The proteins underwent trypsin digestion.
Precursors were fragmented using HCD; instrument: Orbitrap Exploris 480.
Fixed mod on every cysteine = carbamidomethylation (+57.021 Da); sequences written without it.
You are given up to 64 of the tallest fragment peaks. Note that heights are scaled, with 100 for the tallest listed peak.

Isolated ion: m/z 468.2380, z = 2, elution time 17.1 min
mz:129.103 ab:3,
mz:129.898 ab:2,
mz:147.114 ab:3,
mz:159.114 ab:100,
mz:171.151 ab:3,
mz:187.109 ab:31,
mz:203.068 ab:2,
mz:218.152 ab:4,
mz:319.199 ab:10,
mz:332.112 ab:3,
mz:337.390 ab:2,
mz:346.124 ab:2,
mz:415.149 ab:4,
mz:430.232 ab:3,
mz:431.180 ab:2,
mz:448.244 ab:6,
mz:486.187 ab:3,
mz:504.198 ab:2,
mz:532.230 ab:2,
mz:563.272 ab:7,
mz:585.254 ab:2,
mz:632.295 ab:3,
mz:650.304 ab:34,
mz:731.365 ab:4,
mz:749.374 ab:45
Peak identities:
159.114 → a_2
749.374 → y_7
650.304 → y_6
187.109 → b_2
319.199 → y_3
563.272 → y_5
448.244 → y_4
218.152 → y_2
731.365 → y_7-18
147.114 → y_1
129.103 → y_1-18
430.232 → y_4-18
632.295 → y_6-18
332.112 → internal SDE
346.124 → internal DET
431.180 → internal VSDE
203.068 → internal SD
First choice: SVVSDETAK, probability 0.99
Modified residues: none; Intensity explained: 93%; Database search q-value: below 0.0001; Measured neutral mass: 934.461 Da